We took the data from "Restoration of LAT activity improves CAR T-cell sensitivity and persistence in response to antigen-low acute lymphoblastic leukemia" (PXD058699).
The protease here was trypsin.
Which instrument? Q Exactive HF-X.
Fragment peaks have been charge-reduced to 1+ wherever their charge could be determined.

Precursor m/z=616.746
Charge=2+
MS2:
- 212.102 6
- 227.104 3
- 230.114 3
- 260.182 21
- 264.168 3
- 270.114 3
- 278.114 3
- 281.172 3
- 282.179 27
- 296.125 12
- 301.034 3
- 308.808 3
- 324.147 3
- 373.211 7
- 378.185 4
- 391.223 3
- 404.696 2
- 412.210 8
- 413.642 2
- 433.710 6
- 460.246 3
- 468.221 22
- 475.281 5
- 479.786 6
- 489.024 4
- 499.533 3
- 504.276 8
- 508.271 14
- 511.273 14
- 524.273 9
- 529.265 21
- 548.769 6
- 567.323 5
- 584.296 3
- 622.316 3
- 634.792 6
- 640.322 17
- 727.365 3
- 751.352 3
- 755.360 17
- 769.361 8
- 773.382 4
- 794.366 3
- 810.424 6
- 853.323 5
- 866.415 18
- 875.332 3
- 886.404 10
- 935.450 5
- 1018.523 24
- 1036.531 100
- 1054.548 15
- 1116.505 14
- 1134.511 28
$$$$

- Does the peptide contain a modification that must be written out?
  The answer is yes: a heavy SILAC label on R1, phosphorylation on S4, phosphorylation on S5 and a SILAC label on K9.

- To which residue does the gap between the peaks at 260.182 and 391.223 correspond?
  Spacing 131.041 -> methionine (M), residue mass 131.040.

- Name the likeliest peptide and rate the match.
  R[+6.0201]PMS[+79.9663]S[+79.9663]PEMK[+4.0251], very strong, 99%

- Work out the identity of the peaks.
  {"b2": 260.182, "y2-18": 264.168, "y2": 282.179, "b3-18": 373.211, "b3": 391.223, "b4-98": 460.246, "y4": 508.271, "b7-98": 853.323, "y7-98": 875.332}

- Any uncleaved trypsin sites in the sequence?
  It has none.